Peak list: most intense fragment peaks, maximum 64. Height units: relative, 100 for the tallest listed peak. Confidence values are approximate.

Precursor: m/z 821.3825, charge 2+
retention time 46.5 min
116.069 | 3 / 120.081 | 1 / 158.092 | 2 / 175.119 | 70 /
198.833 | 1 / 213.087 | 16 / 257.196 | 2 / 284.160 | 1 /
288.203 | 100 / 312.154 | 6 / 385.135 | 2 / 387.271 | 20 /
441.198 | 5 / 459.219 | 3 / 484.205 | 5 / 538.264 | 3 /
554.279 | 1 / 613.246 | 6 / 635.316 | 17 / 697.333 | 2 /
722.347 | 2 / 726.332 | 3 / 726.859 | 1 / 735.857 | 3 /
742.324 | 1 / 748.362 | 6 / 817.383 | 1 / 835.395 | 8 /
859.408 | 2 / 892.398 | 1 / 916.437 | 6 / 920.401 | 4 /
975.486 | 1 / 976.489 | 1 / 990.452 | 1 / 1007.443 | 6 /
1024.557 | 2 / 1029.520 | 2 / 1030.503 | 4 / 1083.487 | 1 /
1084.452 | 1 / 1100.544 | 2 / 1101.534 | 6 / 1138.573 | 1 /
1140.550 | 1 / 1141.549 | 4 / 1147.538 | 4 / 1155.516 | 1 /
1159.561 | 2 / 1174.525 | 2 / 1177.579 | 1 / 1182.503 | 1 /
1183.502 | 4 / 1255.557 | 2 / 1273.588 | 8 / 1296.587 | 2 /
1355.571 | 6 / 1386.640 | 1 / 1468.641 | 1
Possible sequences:
#1 GDPDVELGHSPC[Trioxidation]VIR (90%)
Mods: trioxidation on C12; Elemental formula: C67H108N20O26S; Explained intensity: 74%; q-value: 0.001; From protein: NmrA-like domain-containing protein (SMACR_07352, A0A8S8ZP32); Location: 143-157; Protein's organism: Sordaria macrospora; Measured neutral mass: 1640.750 Da; Residues the ladder does not order: G1-D4
Peaks accounted for: 158.092 is y1-17, 175.119 is y1, 213.087 is internal-DP, 288.203 is y2, 312.154 is internal-PDV, 385.135 is b4, 387.271 is y3, 441.198 is internal-PDVE, 484.205 is b5, 538.264 is y4, 554.279 is internal-PDVEL, 613.246 is b6, 635.316 is y5, 722.347 is y6, 726.332 is b7, 859.408 is y7, 916.437 is y8, 920.401 is b9, 1007.443 is b10, 1029.520 is y9, 1140.550 is y10-18

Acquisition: Taxon: Sordaria macrospora. Conditions of this sample: strain: R19027 (wild type); genotype: wild type; genome: PRJNA391581; material: mycelium; time: 7 days; medium: BMM liquid medium; method: trypsin digestion, pH 8. Digestion of the proteins employed trypsin.